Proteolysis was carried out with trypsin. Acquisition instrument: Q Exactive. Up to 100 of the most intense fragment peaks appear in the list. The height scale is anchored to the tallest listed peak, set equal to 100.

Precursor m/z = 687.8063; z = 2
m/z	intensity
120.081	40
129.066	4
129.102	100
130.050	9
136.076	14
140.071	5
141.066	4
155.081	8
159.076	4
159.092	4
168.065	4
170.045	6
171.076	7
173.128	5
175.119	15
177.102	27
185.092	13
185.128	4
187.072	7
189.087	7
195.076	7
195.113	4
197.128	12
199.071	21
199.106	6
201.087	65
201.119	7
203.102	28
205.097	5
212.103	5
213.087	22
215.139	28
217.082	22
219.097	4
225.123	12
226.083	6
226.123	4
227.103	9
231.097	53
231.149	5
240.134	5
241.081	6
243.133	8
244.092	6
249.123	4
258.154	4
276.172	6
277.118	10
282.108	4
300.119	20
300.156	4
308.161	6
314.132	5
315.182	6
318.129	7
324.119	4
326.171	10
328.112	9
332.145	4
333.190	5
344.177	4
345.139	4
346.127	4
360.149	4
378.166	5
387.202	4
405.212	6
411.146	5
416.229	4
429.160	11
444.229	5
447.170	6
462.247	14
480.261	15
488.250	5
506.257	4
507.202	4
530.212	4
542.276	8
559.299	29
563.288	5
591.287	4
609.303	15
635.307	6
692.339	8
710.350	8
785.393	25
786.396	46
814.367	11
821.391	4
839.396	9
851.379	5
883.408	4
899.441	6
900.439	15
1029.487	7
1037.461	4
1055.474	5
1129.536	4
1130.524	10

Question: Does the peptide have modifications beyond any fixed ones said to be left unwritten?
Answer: The answer is no.

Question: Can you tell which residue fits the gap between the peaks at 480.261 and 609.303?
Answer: The gap equals 129.042 and corresponds to glutamate (E), which has a residue mass of 129.043.

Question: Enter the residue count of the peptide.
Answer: The peptide has 12 residues.

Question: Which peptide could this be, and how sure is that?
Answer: GFKFETETDTEA
Assignment confidence: 99%

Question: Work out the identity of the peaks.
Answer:
Imm-F: 120.081
a2: 177.102
y2-H2O: 201.087
b2: 205.097
y2: 219.097
internal TDT-H2O: 300.119
internal TET-H2O: 314.132
b3-H2O: 315.182
internal TDT: 318.129
internal ETD-H2O: 328.112
internal TET: 332.145
b3: 333.190
internal ETD: 346.127
internal FET: 378.166
internal KFE-H2O: 387.202
internal KFE: 405.212
internal TETD: 447.170
b4-H2O: 462.247
b4: 480.261
b5-H2O: 591.287
b5: 609.303
b6-H2O: 692.339
b6: 710.350
b7-H2O: 821.391
b7: 839.396
b9-H2O: 1037.461
b9: 1055.474